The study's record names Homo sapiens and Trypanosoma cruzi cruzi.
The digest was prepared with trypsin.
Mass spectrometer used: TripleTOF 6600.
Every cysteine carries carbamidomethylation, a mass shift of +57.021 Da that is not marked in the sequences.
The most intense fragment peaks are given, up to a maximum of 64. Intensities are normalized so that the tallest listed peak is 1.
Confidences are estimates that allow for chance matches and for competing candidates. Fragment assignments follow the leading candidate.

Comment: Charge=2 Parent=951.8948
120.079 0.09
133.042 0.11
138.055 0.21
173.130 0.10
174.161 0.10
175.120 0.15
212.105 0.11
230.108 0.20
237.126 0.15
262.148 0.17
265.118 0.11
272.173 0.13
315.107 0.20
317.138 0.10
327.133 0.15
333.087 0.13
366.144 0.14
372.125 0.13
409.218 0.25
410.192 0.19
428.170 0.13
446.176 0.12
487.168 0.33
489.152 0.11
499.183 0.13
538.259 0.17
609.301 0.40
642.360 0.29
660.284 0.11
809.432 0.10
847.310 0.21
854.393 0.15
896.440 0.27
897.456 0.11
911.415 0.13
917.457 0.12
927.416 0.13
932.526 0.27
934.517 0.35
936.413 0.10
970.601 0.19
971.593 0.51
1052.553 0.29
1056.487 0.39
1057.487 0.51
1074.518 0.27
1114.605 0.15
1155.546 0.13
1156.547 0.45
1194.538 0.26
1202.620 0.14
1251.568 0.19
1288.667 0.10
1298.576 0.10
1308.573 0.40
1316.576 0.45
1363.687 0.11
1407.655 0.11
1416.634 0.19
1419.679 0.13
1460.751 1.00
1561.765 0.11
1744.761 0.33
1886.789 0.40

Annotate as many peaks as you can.
175.120 y(1)+
262.148 y(2)+
409.218 y(3)+
538.259 y(4)+
609.301 y(5)+
896.440 y(8)+
1056.487 y(9)+
1155.546 y(10)+
1416.634 y(12)+
315.107 b(3)+
487.168 b(5)+
847.310 b(8)+
133.042 a(1)+
212.105 PGG internal
327.133 PGGD internal
120.079 imm. F
1057.487 y(9)+ M+1

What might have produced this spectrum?
CPGGDTCVCSTVAEFSR
How sure: 99%
Next best: none found

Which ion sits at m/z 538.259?
The peak at m/z 538.259 is assigned to y(4)+, which represents the last 4 residues (EFSR), charge 1+.

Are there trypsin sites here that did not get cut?
No, none.